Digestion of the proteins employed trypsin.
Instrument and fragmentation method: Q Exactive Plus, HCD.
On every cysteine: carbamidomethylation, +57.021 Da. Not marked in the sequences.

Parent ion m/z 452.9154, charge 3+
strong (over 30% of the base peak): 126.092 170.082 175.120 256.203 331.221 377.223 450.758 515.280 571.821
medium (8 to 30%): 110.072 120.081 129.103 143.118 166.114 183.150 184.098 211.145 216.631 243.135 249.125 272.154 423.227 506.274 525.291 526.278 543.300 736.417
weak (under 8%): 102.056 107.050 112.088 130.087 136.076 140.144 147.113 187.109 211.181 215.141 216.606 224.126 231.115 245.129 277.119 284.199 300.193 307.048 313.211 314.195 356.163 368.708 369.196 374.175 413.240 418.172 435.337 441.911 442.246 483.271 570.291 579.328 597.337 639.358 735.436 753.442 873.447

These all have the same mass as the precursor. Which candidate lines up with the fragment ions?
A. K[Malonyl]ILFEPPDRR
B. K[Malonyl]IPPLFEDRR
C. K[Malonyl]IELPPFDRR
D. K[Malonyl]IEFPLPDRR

Chosen: D (K[Malonyl]IEFPLPDRR). Matched b and y fragment ions: 7 for A, 5 for B, 7 for C and 10 for D.

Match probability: 99%
Ions assigned: immonium E (102.056); immonium R-NH3 (112.088); immonium F (120.081); y2++ (166.114); y1+ (175.120); int(PL-CO) (183.150); a1+ (187.109); int(PL) (211.145); int(IE-CO) (215.141); int(IE) (243.135); int(FP) (245.129); int(EF-CO) (249.125); y4++ (272.154); int(EF) (277.119); a2+ (300.193); y2-H2O+ (313.211); y2-NH3+ (314.195); y2+ (331.221); int(EFP-H2O) (356.163); y6-NH3++ (368.708); int(PDR) (369.196); int(EFP) (374.175); y6++ (377.223); int(PLPD) (423.227); y7-NH3++ (442.246); y7++ (450.758); y8-H2O++ (506.274); y8++ (515.280); y4-H2O+ (525.291); y4-NH3+ (526.278); y4+ (543.300); y9++ (571.821); int(PLPDR) (579.328); y5-NH3+ (639.358); y6-NH3+ (736.417); y6+ (753.442)